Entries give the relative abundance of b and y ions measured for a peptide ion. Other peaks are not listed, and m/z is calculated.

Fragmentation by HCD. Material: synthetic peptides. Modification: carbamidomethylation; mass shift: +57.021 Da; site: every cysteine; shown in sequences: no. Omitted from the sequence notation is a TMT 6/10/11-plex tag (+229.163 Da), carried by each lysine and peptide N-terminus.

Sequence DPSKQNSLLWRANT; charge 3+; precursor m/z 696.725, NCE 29
345.197 [1000] <b1>
443.774 [87] <b4^2+>
507.803 [87] <b5^2+>
564.824 [130] <b6^2+>
608.340 [174] <b7^2+>
647.326 [43] <y5>
664.882 [261] <b8^2+>
721.424 [304] <b9^2+>
760.410 [43] <y6>
814.464 [43] <b10^2+>
872.489 [652] <y13^2+>
873.494 [174] <y7>

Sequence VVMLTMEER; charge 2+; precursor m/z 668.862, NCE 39
175.119 [1000] <y1>
304.162 [970] <y2>
329.239 [800] <b1>
428.307 [540] <b2>
433.204 [40] <y3>
559.348 [570] <b3>
564.245 [50] <y4>
665.292 [90] <y5>
672.432 [360] <b4>
773.479 [310] <b5>
778.376 [80] <y6>
904.520 [60] <b6>
909.417 [110] <y7>
1008.485 [220] <y8>
1033.562 [70] <b7>
1162.605 [50] <b8>

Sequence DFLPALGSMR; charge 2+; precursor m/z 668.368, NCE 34
175.119 [600] <y1>
306.159 [70] <y2>
345.197 [690] <b1>
393.191 [40] <y3>
450.213 [100] <y4>
492.266 [740] <b2>
563.297 [70] <y5>
605.350 [1000] <b3>
634.334 [60] <y6>
702.402 [100] <b4>
731.387 [980] <y7>
773.440 [640] <b5>
844.471 [300] <y8>
886.524 [220] <b6>
943.545 [180] <b7>
991.539 [750] <y9>
1030.577 [170] <b8>
1161.618 [120] <b9>

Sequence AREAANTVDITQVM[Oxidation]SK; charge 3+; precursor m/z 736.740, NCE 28
355.209 [62] <y4^2+>
376.276 [125] <y1>
463.308 [312] <y2>
469.763 [62] <y6^2+>
472.262 [125] <b7^2+>
521.796 [125] <b8^2+>
579.309 [1000] <b9^2+>
610.343 [438] <y3>
635.851 [375] <b10^2+>
686.375 [312] <b11^2+>
709.412 [312] <y4>
750.404 [375] <b12^2+>
799.939 [250] <b13^2+>
837.470 [125] <y5>
938.518 [125] <y6>
1157.611 [62] <b9>